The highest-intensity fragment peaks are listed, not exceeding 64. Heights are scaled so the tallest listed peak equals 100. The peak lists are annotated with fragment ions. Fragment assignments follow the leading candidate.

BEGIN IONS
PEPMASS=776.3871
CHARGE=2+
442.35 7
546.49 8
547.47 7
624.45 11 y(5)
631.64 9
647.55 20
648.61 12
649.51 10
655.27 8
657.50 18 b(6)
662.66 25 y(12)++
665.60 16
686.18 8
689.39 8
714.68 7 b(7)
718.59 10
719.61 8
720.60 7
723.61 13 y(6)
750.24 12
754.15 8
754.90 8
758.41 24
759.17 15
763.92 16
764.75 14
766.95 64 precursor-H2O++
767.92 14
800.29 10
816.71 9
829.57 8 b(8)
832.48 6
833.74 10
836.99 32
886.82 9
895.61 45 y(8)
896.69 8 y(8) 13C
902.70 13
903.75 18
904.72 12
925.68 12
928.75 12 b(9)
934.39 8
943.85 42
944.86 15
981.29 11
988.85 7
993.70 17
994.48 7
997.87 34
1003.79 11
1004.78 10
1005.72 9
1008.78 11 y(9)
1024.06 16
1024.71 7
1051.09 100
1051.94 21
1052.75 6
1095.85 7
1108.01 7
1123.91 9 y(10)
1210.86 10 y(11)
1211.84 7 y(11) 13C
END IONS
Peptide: DILSDIGDVQSSFR (near certain)
Modified residues: none | Theoretical neutral mass: 1550.7577 Da | Precursor mass error: +1.3 ppm | Share of listed intensity explained: 26% | Precursor neutral mass: 1550.760 Da

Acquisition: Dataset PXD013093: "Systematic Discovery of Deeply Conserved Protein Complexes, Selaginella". This sample is of Selaginella moellendorffii origin. Sample details: run type: fraction series; material: green tissue; extract: native protein extract, size exclusion chromatography; fraction: SEC fraction 04. Proteins were proteolysed with trypsin. Recorded on Orbitrap Fusion Lumos. MS2 resolution: low (0.5 m/z tolerance).